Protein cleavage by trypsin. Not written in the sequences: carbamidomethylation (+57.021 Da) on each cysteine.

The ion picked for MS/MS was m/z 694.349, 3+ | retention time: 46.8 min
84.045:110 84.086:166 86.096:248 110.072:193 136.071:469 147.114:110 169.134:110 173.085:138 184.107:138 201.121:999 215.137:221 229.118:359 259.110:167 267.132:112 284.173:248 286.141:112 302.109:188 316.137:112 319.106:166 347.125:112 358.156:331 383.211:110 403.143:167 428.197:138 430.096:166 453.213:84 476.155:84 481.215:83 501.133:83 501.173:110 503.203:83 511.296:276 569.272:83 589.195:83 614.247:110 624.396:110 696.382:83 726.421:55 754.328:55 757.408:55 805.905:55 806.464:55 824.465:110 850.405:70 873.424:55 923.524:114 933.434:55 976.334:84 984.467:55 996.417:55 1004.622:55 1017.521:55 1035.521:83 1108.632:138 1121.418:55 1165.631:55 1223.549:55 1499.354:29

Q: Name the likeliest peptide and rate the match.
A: DIEIVGECGNAVEAIGAVHK 0.99

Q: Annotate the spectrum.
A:
a2: 201.121
b2: 229.118
b3: 358.156
y5: 511.296
L/I immonium: 86.096
y2: 284.173
H immonium: 110.072
CGNA internal: 403.143
y11: 1108.632
y9: 923.524
VGE internal: 286.141
E-H2O immonium: 84.045
y1: 147.114
y6: 624.396
y8: 824.465
y16^2: 805.905
y8-H2O: 806.464
y12: 1165.631

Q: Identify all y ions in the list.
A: y1, y2, y5, y6, y8, y9, y11, y12 and y16.